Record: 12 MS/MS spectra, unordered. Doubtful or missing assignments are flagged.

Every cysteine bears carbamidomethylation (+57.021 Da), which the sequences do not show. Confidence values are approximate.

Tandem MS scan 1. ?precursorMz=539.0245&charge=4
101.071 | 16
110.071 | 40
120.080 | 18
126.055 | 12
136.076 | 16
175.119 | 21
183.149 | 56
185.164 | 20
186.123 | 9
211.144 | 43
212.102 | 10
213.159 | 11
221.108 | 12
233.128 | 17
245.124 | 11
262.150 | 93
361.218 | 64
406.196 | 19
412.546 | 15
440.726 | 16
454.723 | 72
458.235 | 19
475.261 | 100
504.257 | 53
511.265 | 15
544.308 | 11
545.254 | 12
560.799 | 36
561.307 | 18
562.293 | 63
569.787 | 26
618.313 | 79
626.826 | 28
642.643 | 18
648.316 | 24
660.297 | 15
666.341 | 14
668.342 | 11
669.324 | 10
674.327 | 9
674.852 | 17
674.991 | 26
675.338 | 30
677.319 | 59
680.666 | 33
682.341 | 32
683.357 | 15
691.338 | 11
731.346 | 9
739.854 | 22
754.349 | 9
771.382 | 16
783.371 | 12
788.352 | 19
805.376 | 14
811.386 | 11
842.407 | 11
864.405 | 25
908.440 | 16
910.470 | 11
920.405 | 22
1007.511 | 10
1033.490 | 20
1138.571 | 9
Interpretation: IPPYHYIHVLDQN(deam)SNVSR, secure, 98%
Share of listed intensity explained: 55%
Assignments:
imm Q	101.071
imm H	110.071
imm Y	136.076
y1	175.119
a2	183.149
int(VL-28)	185.164
b2	211.144
int(VL)	213.159
y2-17	245.124
y2	262.150
y3	361.218
y4-17	458.235
y4	475.261
b8(2+)	511.265
b9(2+)	560.799
y5	562.293
y16(3+)	648.316
y6-17	660.297
int(PYHYI)	674.327
b11(2+)	674.852
y6	677.319
y17(3+)	680.666
b6	771.382
y7-17	788.352
y7	805.376
int(PYHYIH)	811.386
y8	920.405
y9	1033.490

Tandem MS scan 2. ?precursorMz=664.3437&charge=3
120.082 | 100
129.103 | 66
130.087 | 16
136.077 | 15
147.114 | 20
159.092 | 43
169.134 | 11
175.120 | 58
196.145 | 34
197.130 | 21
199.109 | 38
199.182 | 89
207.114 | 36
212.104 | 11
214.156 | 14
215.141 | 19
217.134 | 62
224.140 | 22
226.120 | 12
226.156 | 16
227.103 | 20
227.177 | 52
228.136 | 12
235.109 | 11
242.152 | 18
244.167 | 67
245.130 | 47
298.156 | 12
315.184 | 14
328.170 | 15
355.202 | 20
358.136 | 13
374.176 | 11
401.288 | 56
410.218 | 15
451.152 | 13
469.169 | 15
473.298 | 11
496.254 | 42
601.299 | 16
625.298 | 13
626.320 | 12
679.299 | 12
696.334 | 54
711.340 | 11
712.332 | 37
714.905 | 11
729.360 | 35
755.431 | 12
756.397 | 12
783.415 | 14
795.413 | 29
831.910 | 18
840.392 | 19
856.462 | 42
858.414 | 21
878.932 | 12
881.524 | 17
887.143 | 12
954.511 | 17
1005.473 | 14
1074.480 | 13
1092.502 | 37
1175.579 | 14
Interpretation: QLWKPFVSFEQNDQPK, probable, 90%
Share of listed intensity explained: 36%
Assignments:
imm F	120.082
y1-18	129.103
y1-17	130.087
y1	147.114
imm W	159.092
a2	214.156
b2-18	224.140
y2-18	226.156
b2	242.152
y2	244.167
y3-17	355.202
int(QND)	358.136
b3-18	410.218
y5	601.299
y6-18	711.340
y6-17	712.332
y6	729.360
y7-18	840.392
y8	1005.473
y9	1092.502

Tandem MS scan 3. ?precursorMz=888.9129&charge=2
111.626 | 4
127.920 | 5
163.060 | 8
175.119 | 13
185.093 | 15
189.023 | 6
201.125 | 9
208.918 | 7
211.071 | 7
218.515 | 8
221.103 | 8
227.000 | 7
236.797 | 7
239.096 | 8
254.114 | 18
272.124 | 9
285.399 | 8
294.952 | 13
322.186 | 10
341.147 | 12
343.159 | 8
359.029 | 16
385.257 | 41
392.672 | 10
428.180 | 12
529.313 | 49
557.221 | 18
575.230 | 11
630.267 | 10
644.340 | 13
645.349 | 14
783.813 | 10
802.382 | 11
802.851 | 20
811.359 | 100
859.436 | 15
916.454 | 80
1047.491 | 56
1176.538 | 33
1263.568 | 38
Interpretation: (ac)-LPSSSSEMGSQDGSPLR, secure, 99%
Share of listed intensity explained: 68%
Assignments:
y1	175.119
int(PS)	185.093
int(PSS-18)	254.114
int(PSS)	272.124
y3	385.257
y5	529.313
int(PSSSSE)	575.230
y6	644.340
y16-17(2+)	802.851
y16(2+)	811.359
y8	859.436
y9	916.454
y10	1047.491
y11	1176.538
y12	1263.568

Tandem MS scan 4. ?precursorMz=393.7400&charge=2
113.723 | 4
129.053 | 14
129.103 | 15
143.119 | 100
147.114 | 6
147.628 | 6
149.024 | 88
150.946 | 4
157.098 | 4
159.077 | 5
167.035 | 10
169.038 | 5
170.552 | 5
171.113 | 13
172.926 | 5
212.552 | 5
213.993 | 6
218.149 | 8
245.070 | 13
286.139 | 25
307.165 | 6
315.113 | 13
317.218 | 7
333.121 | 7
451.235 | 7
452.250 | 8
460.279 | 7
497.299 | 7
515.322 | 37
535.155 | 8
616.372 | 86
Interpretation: (ac)-KTVTPAK, favoured, 70%; GLGVEIAK, outside chance, 10%
More than one sequence is compatible with the scan.
Assignments under the best match:
y1-18	129.103
a1	143.119
y1	147.114
b1	171.113
y2	218.149
y5	515.322
y6	616.372

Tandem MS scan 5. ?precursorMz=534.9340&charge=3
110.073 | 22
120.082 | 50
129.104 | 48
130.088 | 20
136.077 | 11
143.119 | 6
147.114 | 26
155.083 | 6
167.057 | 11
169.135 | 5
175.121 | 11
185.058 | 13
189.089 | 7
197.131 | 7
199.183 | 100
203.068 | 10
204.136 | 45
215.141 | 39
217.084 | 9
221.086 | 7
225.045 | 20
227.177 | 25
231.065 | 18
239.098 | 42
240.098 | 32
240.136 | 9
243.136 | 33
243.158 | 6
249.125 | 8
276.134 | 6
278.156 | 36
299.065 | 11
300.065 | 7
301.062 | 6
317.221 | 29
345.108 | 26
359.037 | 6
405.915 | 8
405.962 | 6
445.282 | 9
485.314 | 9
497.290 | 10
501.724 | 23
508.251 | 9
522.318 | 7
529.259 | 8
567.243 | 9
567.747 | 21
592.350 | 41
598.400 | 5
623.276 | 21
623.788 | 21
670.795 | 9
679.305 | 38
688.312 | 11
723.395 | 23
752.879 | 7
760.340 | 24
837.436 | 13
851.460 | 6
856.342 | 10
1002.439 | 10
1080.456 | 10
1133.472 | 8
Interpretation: LLELMNQHDTEMK isolated at M+1, probable, 90%
Share of listed intensity explained: 41%
Assignments:
imm H	110.073
y1-18	129.104
y1-17	130.088
y1	147.114
a2	199.183
b2	227.177
y2	278.156
y8(2+)	501.724
y4	508.251
y9(2+)	567.243
y9(2+) iso1	567.747
y5	623.276
y10(2+)	623.788
y11-18(2+)	679.305
y11(2+)	688.312
y6	760.340
y8	1002.439
y9	1133.472

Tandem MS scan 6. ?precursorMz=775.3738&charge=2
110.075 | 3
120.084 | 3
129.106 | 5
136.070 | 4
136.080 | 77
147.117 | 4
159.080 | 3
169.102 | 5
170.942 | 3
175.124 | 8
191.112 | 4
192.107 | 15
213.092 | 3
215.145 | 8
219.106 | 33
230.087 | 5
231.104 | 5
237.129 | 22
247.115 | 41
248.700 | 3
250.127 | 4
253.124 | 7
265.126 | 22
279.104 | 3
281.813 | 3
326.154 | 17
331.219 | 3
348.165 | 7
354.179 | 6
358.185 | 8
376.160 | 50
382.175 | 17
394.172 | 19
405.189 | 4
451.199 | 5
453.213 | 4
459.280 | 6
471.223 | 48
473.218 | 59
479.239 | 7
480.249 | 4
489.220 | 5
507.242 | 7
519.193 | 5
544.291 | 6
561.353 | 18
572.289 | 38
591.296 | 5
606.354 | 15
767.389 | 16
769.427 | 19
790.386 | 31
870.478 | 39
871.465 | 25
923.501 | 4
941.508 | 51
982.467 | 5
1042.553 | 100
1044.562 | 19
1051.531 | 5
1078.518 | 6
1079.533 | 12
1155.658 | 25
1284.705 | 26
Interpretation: YTEITATYFQ(deam)GVR, outside chance, 35%; YTEITATYFQGVR isolated at M+1, outside chance, 20%
Deamidation and a 13C precursor both add about 1 Da.
Assignments under the best match:
b4	507.242

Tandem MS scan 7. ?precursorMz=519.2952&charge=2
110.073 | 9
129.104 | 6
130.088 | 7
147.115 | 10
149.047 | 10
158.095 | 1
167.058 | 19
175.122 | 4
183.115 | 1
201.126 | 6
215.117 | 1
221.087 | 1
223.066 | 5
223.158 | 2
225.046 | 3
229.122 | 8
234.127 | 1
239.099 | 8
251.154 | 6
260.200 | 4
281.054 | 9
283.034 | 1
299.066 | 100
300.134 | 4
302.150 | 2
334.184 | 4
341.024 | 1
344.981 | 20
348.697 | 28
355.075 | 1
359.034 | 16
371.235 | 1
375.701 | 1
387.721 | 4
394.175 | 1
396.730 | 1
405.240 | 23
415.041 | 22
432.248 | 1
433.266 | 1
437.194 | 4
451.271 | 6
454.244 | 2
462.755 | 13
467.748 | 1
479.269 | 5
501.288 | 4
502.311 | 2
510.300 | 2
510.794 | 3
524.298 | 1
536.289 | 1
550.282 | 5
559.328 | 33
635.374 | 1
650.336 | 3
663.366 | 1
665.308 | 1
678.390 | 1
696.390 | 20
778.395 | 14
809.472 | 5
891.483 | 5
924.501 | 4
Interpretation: LDLHGNQIK, secure, 99%
Share of listed intensity explained: 47%
Assignments:
imm H	110.073
y1-18	129.104
y1-17	130.088
y1	147.115
a2	201.126
int(LH-28)	223.158
b2	229.122
int(LH)	251.154
y2	260.200
int(GNQ)	300.134
y6(2+)	348.697
y3-17	371.235
y7-17(2+)	396.730
y7(2+)	405.240
int(HGNQ)	437.194
a4	451.271
y8-17(2+)	454.244
y8(2+)	462.755
b4	479.269
y4	502.311
b5	536.289
y5	559.328
b6	650.336
y6	696.390
b7	778.395
y7	809.472
b8	891.483
y8	924.501

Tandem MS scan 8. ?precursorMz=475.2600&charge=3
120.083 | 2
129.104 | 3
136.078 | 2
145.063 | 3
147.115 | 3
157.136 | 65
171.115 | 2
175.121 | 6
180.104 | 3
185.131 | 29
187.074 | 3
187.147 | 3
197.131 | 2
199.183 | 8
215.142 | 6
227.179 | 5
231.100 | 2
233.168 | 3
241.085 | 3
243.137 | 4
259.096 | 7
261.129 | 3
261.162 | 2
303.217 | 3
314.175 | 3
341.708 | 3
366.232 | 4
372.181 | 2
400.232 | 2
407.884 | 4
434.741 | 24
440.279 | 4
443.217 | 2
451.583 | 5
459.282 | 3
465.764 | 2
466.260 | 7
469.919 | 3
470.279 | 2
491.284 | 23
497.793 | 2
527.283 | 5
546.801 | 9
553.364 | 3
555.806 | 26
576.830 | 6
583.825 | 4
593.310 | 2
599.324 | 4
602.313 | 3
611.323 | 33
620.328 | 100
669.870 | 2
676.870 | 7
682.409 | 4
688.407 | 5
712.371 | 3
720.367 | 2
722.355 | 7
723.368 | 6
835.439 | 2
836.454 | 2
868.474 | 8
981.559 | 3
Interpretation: ALEELGEELHKR, secure, 99%
Share of listed intensity explained: 76%
Assignments:
a2	157.136
int(LG)	171.115
y1	175.121
b2	185.131
int(GE)	187.074
int(LE-28)	215.142
int(EE-28)	231.100
int(EE-18)	241.085
int(LE)	243.137
int(EE)	259.096
y2	303.217
b3	314.175
y5(2+)	341.708
int(LEE)	372.181
y7(2+)	434.741
y3	440.279
b4	443.217
y11(3+)	451.583
y8(2+)	491.284
y9-18(2+)	546.801
y4	553.364
y9(2+)	555.806
y10-18(2+)	611.323
y10(2+)	620.328
y11(2+)	676.870
y5	682.409
y7	868.474
y8	981.559

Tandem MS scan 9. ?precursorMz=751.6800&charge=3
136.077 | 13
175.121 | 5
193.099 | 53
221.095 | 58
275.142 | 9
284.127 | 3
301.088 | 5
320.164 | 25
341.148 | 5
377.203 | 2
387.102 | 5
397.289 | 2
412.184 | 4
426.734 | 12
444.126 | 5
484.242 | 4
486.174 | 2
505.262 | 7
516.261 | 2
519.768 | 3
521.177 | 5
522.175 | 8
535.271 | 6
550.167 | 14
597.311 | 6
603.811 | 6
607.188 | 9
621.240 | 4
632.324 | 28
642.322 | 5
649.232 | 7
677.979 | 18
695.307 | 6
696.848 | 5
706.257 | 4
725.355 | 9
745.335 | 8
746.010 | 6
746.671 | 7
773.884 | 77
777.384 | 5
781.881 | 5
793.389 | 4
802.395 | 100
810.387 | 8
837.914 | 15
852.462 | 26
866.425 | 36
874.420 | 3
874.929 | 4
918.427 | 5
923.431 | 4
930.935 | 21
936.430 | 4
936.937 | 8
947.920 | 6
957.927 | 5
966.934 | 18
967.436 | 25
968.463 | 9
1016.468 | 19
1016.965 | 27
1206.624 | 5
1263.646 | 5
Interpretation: (ac)-GYVCGAGPGEGPAADPLHQAMR, secure, 99%
Share of listed intensity explained: 45%
Assignments:
imm Y	136.077
y1	175.121
int(PGE)	284.127
int(GPGE)	341.148
y3	377.203
y7(2+)	426.734
y4	505.262
y9(2+)	519.768
y11(2+)	603.811
y12(2+)	632.324
y5	642.322
y13(2+)	696.848
y14(2+)	725.355
p-17(3+)	746.010
y15(2+)	773.884
y16-18(2+)	793.389
y16(2+)	802.395
y17(2+)	837.914
y7	852.462
y18(2+)	866.425
y11	1206.624
y12	1263.646

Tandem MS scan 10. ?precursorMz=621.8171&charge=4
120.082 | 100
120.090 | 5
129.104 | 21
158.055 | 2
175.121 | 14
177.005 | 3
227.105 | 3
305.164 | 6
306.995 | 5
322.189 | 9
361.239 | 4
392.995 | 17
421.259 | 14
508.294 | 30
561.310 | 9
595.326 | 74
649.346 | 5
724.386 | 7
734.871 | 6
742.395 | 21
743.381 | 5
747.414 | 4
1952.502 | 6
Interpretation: GDIKFPEFFKEEQFFSSVFR, probable, 90%
Share of listed intensity explained: 79%
Assignments:
imm F	120.082
y1	175.121
int(PE)	227.105
y2-17	305.164
y2	322.189
y3	421.259
y4	508.294
b5	561.310
y5	595.326
int(PEFFK)	649.346
y6-18	724.386
y6	742.395

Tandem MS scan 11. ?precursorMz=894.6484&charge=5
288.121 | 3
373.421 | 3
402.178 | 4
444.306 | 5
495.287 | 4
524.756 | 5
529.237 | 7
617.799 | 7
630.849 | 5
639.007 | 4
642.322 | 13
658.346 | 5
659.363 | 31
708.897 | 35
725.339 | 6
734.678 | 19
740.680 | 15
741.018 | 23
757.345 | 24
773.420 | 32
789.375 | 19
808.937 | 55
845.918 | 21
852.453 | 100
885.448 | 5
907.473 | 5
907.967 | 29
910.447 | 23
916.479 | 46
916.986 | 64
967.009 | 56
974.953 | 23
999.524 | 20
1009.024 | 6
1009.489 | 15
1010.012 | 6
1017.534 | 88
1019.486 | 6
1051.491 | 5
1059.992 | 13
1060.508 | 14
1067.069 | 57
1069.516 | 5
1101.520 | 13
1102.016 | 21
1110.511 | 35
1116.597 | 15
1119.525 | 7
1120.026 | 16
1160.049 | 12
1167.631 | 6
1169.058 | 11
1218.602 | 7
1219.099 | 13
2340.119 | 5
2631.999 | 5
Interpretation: NREELDKYWSQQIEESTTVVTTQSAEVGAAETTLTELRR, secure, 99%
Share of listed intensity explained: 83%
Assignments:
int(SAE)	288.121
int(WSQ)	402.178
y3	444.306
y8(2+)	495.287
b8(2+)	524.756
b4	529.237
b9(2+)	617.799
y11(2+)	630.849
b5	642.322
y12(2+)	659.363
y13(2+)	708.897
b11(2+)	725.339
b6	757.345
y14(2+)	773.420
b12(2+)	789.375
y15(2+)	808.937
b13(2+)	845.918
y16(2+)	852.453
b7	885.448
y17-18(2+)	907.473
y17-17(2+)	907.967
b14(2+)	910.447
y17(2+)	916.479
y17(2+) iso1	916.986
y18(2+)	967.009
b15(2+)	974.953
y19-17(2+)	1009.024
y19(2+)	1017.534
b17-18(2+)	1059.992
y20(2+)	1067.069
b18-18(2+)	1110.511
y21(2+)	1116.597
b18(2+)	1119.525
b18(2+) iso1	1120.026
b19-18(2+)	1160.049
b19(2+)	1169.058
b20(2+)	1218.602
b20(2+) iso1	1219.099

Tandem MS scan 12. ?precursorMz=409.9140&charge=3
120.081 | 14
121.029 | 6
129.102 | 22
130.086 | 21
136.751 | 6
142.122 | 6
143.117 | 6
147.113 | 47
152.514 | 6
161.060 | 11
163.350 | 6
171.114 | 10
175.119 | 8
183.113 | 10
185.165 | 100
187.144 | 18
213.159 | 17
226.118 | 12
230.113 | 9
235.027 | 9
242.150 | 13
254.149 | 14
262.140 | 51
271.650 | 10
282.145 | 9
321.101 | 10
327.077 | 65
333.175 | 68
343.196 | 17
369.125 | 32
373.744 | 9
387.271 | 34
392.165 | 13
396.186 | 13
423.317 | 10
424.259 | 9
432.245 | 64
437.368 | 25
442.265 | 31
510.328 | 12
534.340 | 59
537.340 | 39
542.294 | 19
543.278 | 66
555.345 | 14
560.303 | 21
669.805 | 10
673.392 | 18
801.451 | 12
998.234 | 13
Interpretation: LVLTGAIQVADK, secure, 99%
Share of listed intensity explained: 57%
Assignments:
y1-18	129.102
y1-17	130.086
int(VA-28)	143.117
y1	147.113
int(VA)	171.114
a2	185.165
b2	213.159
int(TGA)	230.113
int(IQ)	242.150
y2	262.140
y5-18(2+)	271.650
y3	333.175
int(LTGA)	343.196
y4	432.245
b6-18	537.340
y5-18	542.294
y5-17	543.278
b6	555.345
y5	560.303
y6	673.392
y8	801.451

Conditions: This sample is of Homo sapiens origin. Proteolytic enzyme: trypsin. The peptide ions were fragmented by HCD.